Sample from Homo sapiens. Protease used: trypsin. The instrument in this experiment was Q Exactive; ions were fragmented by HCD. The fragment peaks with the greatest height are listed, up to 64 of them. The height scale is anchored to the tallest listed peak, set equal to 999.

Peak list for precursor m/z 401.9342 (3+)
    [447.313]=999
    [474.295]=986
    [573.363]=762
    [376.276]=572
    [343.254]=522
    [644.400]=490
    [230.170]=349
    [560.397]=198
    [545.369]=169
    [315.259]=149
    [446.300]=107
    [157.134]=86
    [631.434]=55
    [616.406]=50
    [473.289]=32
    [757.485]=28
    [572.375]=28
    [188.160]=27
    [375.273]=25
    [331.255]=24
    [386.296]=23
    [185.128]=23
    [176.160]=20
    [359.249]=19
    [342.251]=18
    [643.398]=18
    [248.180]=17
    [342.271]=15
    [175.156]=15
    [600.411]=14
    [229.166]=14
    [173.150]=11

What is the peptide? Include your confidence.
[+229.1629]-LMVALAK[+229.1629] - confident

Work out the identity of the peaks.
447.313 (y2), 474.295 (b2), 573.363 (b3), 376.276 (y1), 343.254 (b1), 644.400 (b4), 230.170 (intact tag), 560.397 (y3), 545.369 (a3), 315.259 (a1), 446.300 (a2), 157.134 (internal-AL-28), 631.434 (y4), 616.406 (a4), 757.485 (b5), 185.128 (internal-AL), 359.249 (y1-17)

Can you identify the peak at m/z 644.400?
Ion: b4. m/z: 644.400. Corresponds to the first 4 residues (LMVA), charge 1+.

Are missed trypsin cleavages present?
None were missed.